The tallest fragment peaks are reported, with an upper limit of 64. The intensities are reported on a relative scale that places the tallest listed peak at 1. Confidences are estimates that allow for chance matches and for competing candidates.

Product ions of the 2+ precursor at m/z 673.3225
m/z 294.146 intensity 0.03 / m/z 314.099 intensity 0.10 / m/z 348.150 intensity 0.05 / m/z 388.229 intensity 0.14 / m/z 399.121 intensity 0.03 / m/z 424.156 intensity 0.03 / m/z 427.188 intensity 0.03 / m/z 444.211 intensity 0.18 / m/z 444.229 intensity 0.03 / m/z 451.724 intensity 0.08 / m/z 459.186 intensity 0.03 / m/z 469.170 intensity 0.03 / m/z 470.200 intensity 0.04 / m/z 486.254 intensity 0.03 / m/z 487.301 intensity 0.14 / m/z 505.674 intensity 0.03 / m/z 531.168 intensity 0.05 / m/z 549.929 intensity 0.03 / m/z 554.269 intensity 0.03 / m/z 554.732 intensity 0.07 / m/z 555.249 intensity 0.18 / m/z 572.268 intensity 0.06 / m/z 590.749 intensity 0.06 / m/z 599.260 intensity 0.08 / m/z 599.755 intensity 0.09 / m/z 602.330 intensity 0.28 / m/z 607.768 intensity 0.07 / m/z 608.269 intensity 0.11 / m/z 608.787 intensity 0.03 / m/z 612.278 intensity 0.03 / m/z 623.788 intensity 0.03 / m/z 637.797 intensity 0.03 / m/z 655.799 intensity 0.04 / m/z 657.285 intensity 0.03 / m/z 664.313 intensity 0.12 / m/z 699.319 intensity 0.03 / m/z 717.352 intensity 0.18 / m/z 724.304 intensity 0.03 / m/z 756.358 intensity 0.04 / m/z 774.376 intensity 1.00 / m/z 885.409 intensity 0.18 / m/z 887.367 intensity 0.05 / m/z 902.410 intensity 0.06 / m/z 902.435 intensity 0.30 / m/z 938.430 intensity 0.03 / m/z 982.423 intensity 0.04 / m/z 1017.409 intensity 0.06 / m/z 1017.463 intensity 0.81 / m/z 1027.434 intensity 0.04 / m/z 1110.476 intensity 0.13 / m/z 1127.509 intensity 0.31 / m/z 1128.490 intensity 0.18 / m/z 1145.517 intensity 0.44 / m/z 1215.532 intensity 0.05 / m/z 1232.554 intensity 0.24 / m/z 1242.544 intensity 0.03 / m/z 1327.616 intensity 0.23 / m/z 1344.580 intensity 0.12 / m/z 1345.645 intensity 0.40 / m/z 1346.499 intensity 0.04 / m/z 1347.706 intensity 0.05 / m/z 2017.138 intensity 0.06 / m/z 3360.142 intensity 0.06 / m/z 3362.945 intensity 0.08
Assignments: 388.229 -> y3, 427.188 -> b4-NH3, 444.211 -> b4, 451.724 -> y8²⁺, 459.186 -> int SQDQ, 487.301 -> y4, 555.249 -> b5-NH3, 572.268 -> b5, 602.330 -> y5, 607.768 -> y11-H2O²⁺, 608.269 -> y11-NH3²⁺, 664.313 -> p-H2O²⁺, 717.352 -> y6, 756.358 -> y7-H2O, 774.376 -> y7, 885.409 -> y8-NH3, 902.435 -> y8, 1017.463 -> y9, 1127.509 -> y10-H2O, 1128.490 -> y10-NH3, 1145.517 -> y10, 1215.532 -> y11-NH3, 1232.554 -> y11, 1345.645 -> p
Peptide candidates:
- LSQDQGDDVNVR	0.99
Modified residues: none; Precursor error: +2.6 ppm; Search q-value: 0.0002; Order not shown by the fragments: N10-R12

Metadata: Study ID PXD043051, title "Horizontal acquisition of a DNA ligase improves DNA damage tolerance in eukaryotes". Sample source (organism): Adineta vaga. Peptides were produced with trypsin as the protease. Instrument of acquisition: timsTOF Pro.